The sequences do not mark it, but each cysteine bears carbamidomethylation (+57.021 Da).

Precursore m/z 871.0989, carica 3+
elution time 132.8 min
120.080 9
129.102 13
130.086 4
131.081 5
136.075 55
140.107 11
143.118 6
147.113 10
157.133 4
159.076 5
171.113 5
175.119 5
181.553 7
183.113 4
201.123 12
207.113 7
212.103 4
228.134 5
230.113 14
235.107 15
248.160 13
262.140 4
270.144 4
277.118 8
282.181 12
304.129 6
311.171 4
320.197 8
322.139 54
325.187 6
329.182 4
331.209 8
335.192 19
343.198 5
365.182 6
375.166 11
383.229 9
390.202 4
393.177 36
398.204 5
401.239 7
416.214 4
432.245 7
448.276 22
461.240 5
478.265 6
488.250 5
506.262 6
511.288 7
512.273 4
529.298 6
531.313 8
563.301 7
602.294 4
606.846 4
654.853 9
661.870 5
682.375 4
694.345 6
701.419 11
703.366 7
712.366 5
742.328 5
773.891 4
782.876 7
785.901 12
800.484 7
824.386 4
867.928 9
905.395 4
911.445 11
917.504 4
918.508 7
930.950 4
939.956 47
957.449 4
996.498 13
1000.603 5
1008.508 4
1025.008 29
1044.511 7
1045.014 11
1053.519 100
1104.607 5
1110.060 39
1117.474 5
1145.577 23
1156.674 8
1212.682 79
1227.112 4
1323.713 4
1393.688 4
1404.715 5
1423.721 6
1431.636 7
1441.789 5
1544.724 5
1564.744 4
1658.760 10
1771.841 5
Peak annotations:
  129.10 y1-H2O
  130.09 y1-NH3
  131.08 a2
  136.08 Y immonium
  143.12 internal LG-CO
  147.11 y1
  159.08 b2
  171.11 internal LG
  207.11 internal AY-CO
  212.10 internal PN
  228.13 internal LGG
  235.11 internal AY
  248.16 y2
  304.13 b3-H2O
  322.14 b3
  335.19 y3
  365.18 a4
  375.17 b4-H2O
  393.18 b4
  448.28 y4
  478.27 a5
  488.25 b5-H2O
  506.26 b5
  563.30 y5
  602.29 b7-H2O
  694.35 y6
  782.88 y13²⁺
  867.93 y15²⁺
  911.45 y16²⁺
  930.95 y17-H2O²⁺
  939.96 y17²⁺
  996.50 y18²⁺
  1044.51 y20-H2O²⁺
  1045.01 y20-NH3²⁺
  1053.52 y20²⁺
  1110.06 y21²⁺
  1145.58 y22²⁺
  1227.11 y23²⁺
  1404.72 y12
  1564.74 y13
Match: SAYALGGLGSGICPNRETLMDLSTK, probability 99%
Calculated mass: 2610.2782 Da | Precursor error: -1.3 ppm | Explained intensity: 57% | Cleavages seen: 16 of 24 | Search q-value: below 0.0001 | Protein's organism: Homo sapiens | Precursor neutral mass: 2610.275 Da | Order not fixed by the main ion series: S1-A2, G11-I12, P14-L19
Further peaks fit a co-eluting peptide: ISVTQPDSIVGIVAVDK [z=2] - b2 201.12, y2 262.14, b4 401.24, y4 432.25, b5 529.30, y5 531.31, y7 701.42, y8 800.48, y10 1000.60, y12 1212.68, y14 1441.79

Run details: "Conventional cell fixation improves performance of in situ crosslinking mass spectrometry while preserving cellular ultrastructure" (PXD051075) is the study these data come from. Organisms in this study: Escherichia coli and Homo sapiens. Digestion of the proteins employed trypsin. Measured on Orbitrap Eclipse (HCD).